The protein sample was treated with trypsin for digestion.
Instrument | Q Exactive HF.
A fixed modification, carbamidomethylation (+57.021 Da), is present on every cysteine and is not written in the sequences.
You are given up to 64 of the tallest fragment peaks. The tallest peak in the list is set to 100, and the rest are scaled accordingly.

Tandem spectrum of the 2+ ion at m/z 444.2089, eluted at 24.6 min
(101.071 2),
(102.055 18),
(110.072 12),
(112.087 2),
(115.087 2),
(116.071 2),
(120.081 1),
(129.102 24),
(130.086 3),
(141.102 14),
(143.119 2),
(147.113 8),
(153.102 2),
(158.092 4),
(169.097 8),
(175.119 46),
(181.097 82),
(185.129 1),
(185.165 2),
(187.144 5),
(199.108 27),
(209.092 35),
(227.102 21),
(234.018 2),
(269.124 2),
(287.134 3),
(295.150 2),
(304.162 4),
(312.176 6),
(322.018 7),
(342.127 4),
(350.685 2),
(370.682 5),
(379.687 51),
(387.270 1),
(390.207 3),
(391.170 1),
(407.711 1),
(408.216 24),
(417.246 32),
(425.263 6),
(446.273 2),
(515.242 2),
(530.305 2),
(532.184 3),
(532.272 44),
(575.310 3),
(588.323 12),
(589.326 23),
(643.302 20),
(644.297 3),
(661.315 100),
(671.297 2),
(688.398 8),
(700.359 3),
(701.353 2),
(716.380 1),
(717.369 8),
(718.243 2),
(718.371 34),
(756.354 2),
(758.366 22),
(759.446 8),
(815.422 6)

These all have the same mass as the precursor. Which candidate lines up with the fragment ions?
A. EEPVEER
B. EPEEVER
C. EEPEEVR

EPEEVER, listed as B.

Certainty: 0.99
Explained peaks:
- 175.119: y(1)
- 304.162: y(2)
- 532.272: y(4)
- 661.315: y(5)
- 758.366: y(6)
- 379.687: y(6)^2
- 227.102: b(2)
- 158.092: y(1)-17
- 287.134: y(2)-17
- 515.242: y(4)-17
- 643.302: y(5)-18
- 370.682: y(6)-18^2
- 209.092: b(2)-18
- 102.055: a(1)
- 199.108: a(2)
- 112.087: imm R-17